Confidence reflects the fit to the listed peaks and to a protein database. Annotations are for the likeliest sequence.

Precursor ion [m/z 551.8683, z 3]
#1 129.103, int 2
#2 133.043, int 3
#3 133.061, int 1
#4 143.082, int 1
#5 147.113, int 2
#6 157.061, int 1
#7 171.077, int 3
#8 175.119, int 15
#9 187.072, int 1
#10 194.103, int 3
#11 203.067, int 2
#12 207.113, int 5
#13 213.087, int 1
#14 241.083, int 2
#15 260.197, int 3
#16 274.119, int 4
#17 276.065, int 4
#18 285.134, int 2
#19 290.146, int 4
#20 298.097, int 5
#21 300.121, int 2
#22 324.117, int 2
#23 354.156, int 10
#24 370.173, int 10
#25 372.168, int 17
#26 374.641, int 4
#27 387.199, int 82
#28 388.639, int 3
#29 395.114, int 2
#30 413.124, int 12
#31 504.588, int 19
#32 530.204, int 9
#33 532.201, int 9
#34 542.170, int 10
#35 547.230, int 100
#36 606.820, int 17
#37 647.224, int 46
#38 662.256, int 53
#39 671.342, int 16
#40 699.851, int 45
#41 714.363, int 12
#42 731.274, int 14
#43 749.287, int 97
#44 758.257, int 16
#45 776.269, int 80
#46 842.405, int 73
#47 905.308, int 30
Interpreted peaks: 175.12 is y1 +R; 290.15 is y2 +D; 387.20 is y3 +P; 194.10 is y3 2+; 547.23 is y4 +C[+57.0215]; 274.12 is y4 2+; 662.26 is y5 +D; 749.29 is y6 +S; 372.17 is b3 +SFH; 532.20 is b4 +C[+57.0215]; 647.22 is b5 +D; 324.12 is b5 2+; 776.27 is b6 +E; 388.64 is b6 2+; 905.31 is b7 +E; 370.17 is y3-NH3; 530.20 is y4-NH3; 731.27 is y6-H2O; 354.16 is b3-H2O; 758.26 is b6-H2O; 207.11 is a2; 203.07 is SD internal; 213.09 is PD internal; 276.07 is C[+57.0215]D internal; 285.13 is FH internal; 298.10 is HC[+57.0215] internal; 413.12 is HC[+57.0215]D internal; 542.17 is HC[+57.0215]DE internal; 133.04 is Imm-C(cam)
What it could be:
#1 SFHC[+57.0215]DEESDC[+57.0215]PDR [99%]
Modifications: carbamidomethylation on C4 and carbamidomethylation on C10
Calculated mass: 1652.5831 Da
Bond coverage: 10 of 12
Protein: Basement membrane-specific heparan sulfate proteoglycan core protein (HSPG2, P98160)
Location: 385-397
Neutral mass: 1652.583 Da
Specificity: one end was not made by the enzyme

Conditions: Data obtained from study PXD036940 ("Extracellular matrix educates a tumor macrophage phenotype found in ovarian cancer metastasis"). Species: Homo sapiens. Sample conditions: clinical group: ovarian cancer metastasis; extract: ECM enrichment, urea solubilization, trypsin digest. Protease used: trypsin. Recorded on Q Exactive.